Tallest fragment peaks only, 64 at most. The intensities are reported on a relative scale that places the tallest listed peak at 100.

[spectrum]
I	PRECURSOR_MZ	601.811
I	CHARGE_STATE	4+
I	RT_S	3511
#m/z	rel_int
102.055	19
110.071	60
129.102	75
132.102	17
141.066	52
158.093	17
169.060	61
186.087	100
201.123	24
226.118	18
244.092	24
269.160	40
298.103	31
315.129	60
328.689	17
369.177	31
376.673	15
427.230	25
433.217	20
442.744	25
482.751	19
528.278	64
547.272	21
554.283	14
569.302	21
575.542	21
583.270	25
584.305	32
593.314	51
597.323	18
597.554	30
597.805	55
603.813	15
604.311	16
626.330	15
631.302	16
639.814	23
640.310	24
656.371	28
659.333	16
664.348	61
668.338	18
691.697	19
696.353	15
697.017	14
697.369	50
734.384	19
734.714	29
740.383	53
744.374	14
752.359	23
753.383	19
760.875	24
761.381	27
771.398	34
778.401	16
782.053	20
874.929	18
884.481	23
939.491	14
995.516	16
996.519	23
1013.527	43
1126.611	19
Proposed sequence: ANEVNSHREQIIELDKTGTHL (99%)
Molecular formula: C101H166N32O36; Cleavages seen: 16 of 20; Protein's organism: Homo sapiens; Precursor neutral mass: 2403.215 Da; Residues whose order the peaks leave open: N5-S6, R8-Q10, G18-T19
Explained peaks:
186.087: b2
528.278: y5
169.060: b2-NH3
664.348: y17^3
315.129: b3
110.071: H immonium
597.805: p-NH3^4 13C
740.383: y19^3
697.369: y18^3
1013.527: y9
269.160: y2
771.398: y7
298.103: b3-NH3
597.554: p-NH3^4
656.371: y6
761.381: b13^2 13C
442.744: y8^2
583.270: b10^2
427.230: y4
244.092: internal-NE
760.875: b13^2
640.310: b11^2 13C
884.481: y8
639.814: b11^2
752.359: b13-NH3^2
753.383: y7-H2O
1126.611: y10
102.055: E immonium
874.929: b15^2
597.323: y15^3
328.689: y6^2
132.102: y1
158.093: a2
995.516: y9-H2O
778.401: y20^3
631.302: b11-NH3^2
376.673: b7^2
696.353: b12^2

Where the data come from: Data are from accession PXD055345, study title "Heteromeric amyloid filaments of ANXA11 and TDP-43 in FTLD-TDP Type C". The sample originates from Homo sapiens. Sarkosyl-insoluble filaments, HFIP disassembly, urea, reduction/alkylation, chymotrypsin digestion, STAGE-tip fractionation (5-60% MeCN), nanoLC C18, Q Exactive Plus, DDA top15. Experimental condition: material: prefrontal cortex, sarkosyl-insoluble filament extract; clinical group: FTLD-TDP type C; extract: sarkosyl-insoluble, chymotrypsin digest; fraction: 2. Protease used: chymotrypsin. Setup: Q Exactive Plus, HCD.